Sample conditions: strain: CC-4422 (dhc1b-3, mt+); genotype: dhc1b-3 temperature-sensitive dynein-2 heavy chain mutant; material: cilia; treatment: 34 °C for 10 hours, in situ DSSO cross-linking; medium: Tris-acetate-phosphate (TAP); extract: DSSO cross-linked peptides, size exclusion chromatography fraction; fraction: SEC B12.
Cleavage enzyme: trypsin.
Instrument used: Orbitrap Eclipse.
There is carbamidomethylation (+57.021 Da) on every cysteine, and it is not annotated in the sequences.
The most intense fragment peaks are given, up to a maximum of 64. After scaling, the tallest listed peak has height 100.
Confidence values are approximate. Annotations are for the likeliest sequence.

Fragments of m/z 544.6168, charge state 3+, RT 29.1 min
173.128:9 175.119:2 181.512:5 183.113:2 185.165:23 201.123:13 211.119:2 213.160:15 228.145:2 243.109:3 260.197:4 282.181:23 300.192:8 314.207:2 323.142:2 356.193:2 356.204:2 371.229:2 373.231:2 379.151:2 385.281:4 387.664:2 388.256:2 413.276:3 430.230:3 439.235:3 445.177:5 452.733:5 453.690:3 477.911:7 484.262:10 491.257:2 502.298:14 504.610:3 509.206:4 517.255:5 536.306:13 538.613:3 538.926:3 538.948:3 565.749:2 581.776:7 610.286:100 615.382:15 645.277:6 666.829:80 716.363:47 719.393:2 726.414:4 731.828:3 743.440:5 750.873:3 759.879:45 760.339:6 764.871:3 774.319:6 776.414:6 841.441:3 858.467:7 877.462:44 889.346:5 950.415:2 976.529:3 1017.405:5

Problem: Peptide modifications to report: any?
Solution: No, there is none to report.

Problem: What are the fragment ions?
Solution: 173.128 a2, 175.119 y1, 183.113 b2-H2O, 185.165 internal VI-CO, 201.123 b2, 213.160 internal VI, 228.145 y2-H2O, 282.181 b3-H2O, 300.192 b3, 385.281 a4, 413.276 b4, 452.733 y8^2, 477.911 y13^3, 491.257 y5, 517.255 y9^2, 538.613 precursor-H2O^3, 538.948 precursor-H2O^3 M+1, 581.776 y10^2, 610.286 y11^2, 666.829 y12^2, 716.363 y13^2, 750.873 y14-H2O^2, 759.879 y14^2

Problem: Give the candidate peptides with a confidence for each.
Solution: LSVIGEEQREGTSAR
Confidence: 99%